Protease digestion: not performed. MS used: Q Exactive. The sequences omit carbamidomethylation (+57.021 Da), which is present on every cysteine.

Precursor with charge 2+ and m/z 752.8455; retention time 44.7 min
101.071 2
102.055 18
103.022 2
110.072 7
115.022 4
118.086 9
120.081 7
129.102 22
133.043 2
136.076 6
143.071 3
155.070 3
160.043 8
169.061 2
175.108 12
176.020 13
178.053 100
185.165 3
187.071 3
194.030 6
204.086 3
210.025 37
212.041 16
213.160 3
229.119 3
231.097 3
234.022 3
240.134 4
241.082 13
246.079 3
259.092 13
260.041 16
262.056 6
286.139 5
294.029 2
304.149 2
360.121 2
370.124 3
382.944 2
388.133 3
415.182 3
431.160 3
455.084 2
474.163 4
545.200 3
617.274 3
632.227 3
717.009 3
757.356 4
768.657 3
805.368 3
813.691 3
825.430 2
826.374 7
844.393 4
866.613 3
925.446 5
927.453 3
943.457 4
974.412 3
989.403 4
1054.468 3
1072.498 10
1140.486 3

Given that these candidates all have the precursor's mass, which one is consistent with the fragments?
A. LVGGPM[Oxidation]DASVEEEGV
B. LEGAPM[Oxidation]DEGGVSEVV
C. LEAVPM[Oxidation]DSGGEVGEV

A fits best.

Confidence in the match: 98%
Annotation:
102.06  E immonium
118.09  y1+
175.11  y2+
185.17  a2+
213.16  b2+
286.14  y3-H2O+
304.15  y3+
415.18  y4-H2O+
757.36  b8+
826.37  b9-H2O+
844.39  b9+
925.45  b10-H2O+
943.46  b10+
1072.50  b11+